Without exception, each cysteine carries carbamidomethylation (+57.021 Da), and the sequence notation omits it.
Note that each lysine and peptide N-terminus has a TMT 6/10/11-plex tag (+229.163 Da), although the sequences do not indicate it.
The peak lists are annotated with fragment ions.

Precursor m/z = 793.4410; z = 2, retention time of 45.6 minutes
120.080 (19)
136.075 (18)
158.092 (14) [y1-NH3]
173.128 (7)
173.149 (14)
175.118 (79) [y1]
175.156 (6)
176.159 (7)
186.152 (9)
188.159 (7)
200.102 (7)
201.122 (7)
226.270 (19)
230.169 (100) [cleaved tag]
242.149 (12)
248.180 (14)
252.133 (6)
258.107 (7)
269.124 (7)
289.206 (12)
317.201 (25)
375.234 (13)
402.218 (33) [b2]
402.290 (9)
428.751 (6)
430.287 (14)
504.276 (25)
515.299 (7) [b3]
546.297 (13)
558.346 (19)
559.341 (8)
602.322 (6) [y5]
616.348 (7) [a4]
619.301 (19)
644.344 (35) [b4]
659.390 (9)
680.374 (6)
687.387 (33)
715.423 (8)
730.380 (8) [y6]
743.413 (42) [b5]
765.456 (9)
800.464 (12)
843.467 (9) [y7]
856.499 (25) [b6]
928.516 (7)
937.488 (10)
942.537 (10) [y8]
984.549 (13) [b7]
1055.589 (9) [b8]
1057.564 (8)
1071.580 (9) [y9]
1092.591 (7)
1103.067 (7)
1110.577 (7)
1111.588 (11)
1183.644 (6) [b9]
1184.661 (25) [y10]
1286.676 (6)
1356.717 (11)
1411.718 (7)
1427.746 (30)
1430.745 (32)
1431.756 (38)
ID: GDLEVLQAQVER
Match confidence: 0.99
Formula: C65[13C]4H117N18[15N]O23
Share of listed intensity explained: 43%
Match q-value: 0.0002
Source protein: Transient receptor potential cation channel subfamily M member 4 (TRPM4, Q8TD43)
Position in protein: 342-353
Precursor neutral mass: 1584.867 Da

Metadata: The sample was prepared from Homo sapiens. The sample: strain: SaOS-2; material: osteosarcoma cells; tmt mix: MST4 overexpression and empty vector control, three replicates each. The proteins underwent trypsin digestion. Spectra were recorded on Orbitrap Fusion using HCD fragmentation.